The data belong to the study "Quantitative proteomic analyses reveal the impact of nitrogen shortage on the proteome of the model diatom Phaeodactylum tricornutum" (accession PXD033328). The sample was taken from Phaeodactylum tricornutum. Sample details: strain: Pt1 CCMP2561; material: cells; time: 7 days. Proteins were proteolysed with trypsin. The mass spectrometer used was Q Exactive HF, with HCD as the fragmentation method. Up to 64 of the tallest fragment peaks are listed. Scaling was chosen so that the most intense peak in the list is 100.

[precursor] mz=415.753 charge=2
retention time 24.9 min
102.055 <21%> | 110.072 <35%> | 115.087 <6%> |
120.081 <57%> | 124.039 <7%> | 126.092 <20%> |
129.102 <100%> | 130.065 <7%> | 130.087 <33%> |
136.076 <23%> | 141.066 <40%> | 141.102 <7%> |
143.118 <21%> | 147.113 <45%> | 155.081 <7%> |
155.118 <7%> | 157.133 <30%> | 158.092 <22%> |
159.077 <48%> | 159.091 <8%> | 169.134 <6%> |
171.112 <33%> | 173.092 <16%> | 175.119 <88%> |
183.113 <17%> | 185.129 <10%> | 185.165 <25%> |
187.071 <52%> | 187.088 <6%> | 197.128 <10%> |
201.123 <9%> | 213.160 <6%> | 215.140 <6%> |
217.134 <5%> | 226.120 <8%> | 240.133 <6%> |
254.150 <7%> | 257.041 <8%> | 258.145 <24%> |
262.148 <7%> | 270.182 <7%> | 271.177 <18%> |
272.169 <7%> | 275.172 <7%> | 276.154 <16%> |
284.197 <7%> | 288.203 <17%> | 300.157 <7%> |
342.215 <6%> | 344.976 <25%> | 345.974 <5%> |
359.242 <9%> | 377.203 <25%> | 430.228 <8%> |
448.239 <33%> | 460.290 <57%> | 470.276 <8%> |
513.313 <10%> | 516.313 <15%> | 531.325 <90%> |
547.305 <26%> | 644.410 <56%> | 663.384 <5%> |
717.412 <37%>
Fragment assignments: 147.113 y1 | 276.154 y2 | 377.203 y3 | 448.239 y4 | 547.305 y5 | 717.412 y7 | 171.112 b2 | 284.197 b3 | 129.102 y1-H2O | 130.087 y1-NH3 | 258.145 y2-H2O | 430.228 y4-H2O | 143.118 a2 | 270.182 internal GLV | 102.055 E immonium
Sequences that fit:
1. LGLVATEK, 0.99
PTMs: none
Formula: C37H67N9O12
Theoretical neutral mass: 829.4909 Da
Bond coverage: 7 of 7
Protein: SET domain-containing protein (PTTT1_LOCUS1193, A0A8J9SD01)
Protein positions: 84-91
Stretches of unproven order: none